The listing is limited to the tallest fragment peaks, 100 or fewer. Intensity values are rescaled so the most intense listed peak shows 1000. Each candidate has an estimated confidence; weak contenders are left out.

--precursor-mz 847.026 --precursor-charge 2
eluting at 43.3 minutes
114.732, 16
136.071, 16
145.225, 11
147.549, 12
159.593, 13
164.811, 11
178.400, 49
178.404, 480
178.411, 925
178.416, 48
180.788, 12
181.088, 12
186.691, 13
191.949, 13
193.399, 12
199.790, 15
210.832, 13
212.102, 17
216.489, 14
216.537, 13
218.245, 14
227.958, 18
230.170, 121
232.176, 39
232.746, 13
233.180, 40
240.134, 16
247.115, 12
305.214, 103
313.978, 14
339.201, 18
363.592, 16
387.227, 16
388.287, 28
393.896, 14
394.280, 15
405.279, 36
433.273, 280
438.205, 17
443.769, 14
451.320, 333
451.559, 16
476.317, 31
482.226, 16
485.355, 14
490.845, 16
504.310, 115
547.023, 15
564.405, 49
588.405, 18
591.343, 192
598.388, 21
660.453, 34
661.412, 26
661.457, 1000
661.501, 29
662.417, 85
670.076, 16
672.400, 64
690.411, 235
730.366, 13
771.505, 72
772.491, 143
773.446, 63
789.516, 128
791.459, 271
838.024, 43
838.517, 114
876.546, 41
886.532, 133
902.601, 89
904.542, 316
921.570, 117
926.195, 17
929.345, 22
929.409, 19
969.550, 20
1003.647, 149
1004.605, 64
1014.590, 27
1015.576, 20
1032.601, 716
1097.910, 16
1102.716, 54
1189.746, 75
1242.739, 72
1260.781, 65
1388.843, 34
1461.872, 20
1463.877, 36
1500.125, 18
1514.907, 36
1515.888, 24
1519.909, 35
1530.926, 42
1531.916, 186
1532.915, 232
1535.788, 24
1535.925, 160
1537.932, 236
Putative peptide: [+304.2071]-QASVTLQPLK[+304.2071]
Assignment confidence: 0.99
Alternatives: none
Mods: a TMTpro tag on the N-terminus and a TMTpro tag on K10
Theoretical neutral mass: 1692.0431 Da
Organism: Homo sapiens
Order taken from the database: none
Fragment matches:
ion	m/z
tag ion	305.214
LQP internal	339.201
a1	405.279
b1	433.273
y1	451.320
a2	476.317
b2	504.310
y2	564.405
b3	591.343
y3	661.457
a4	662.417
b4-H2O	672.400
b4	690.411
y4-H2O	771.505
y4-NH3	772.491
b5-H2O	773.446
y4	789.516
b5	791.459
parent-H2O²⁺	838.024
parent-NH3²⁺	838.517
a6	876.546
b6-H2O	886.532
y5	902.601
b6	904.542
y6	1003.647
a7	1004.605
b7-H2O	1014.590
b7-NH3	1015.576
b7	1032.601
y7	1102.716
y8	1189.746
b9	1242.739
y9	1260.781

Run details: The analysed material came from Homo sapiens. The sample: strain: HCT116; material: cell lysate; extract: soluble fraction after 48-58 °C heat gradient; multiplexed treatments: water control, O-acetyl-ADP-ribose, ADP-ribose, nicotinamide, NAD, AMP (1 mM each). The protease used was trypsin. Instrument used: Orbitrap Fusion Lumos. Fragmentation used: HCD.